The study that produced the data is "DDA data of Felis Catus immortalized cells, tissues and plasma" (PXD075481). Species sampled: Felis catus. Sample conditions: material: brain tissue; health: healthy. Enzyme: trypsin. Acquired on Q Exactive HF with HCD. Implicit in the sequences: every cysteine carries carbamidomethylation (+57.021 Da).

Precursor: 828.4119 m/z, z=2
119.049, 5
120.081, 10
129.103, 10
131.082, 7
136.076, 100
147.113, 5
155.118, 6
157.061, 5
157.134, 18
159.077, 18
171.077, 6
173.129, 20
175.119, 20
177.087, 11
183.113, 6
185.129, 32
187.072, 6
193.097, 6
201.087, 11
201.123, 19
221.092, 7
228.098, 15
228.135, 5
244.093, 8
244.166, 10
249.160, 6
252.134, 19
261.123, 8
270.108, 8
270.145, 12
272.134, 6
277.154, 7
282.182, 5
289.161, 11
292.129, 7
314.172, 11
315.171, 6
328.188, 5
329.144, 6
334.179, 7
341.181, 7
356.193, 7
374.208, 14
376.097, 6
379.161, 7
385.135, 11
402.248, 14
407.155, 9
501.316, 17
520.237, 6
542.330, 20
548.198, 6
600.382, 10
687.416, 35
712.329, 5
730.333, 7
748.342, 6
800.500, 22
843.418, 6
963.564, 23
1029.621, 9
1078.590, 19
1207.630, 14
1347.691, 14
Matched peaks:
mz,ion
131.082,a(2)
136.076,Imm-Y
159.077,b(2)
177.087,y(2)
228.098,b(3)-H2O
244.093,DAG internal
292.129,AGY internal
328.188,LVD internal
329.144,b(4)-H2O
334.179,GYL internal
407.155,DAGY internal
730.333,b(9)-H2O
748.342,b(9)
843.418,b(10)-H2O
1078.590,y(11)
Top hit: SASTSGSGILVDAGYLAS (60%)
Observed mass: 1654.809 Da